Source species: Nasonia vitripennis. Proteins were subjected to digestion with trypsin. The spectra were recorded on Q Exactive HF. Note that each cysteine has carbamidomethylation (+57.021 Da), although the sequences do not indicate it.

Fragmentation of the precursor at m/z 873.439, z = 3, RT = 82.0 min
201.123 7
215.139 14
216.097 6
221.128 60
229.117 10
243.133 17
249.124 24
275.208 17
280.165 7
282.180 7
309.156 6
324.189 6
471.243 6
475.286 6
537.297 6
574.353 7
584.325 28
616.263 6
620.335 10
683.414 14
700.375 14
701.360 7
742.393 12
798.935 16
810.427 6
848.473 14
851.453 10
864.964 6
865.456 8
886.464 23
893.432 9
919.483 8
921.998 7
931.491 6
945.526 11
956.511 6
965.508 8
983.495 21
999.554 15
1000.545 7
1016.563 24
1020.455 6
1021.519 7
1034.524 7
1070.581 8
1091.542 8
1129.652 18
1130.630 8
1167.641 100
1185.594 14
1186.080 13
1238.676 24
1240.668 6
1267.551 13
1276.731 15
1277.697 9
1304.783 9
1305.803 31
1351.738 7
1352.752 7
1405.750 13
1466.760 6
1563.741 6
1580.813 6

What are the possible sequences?
TFSTNTEGSLNDLAPALSVYFDKK (firm)

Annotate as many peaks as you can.
201.123 SL internal
216.097 TN internal
221.128 a2
229.117 DL internal
249.124 b2
275.208 y2
282.180 LAP internal
537.297 y4
584.325 y10 2+
700.375 y5
886.464 y7
919.483 y17 2+
999.554 y8
1020.455 b10-H2O
1034.524 y19 2+
1070.581 y9
1091.542 y20 2+
1167.641 y10
1185.594 y22 2+
1238.676 y11
1267.551 b12
1351.738 y12
1352.752 y12 isotope
1580.813 y14

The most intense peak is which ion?
m/z 1167.641, ion y10, the last 10 residues (PALSVYFDKK), charge 1+.

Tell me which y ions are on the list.
y2, y4, y5, y7, y8, y9, y10, y11, y12, y14, y17, y19, y20 and y22.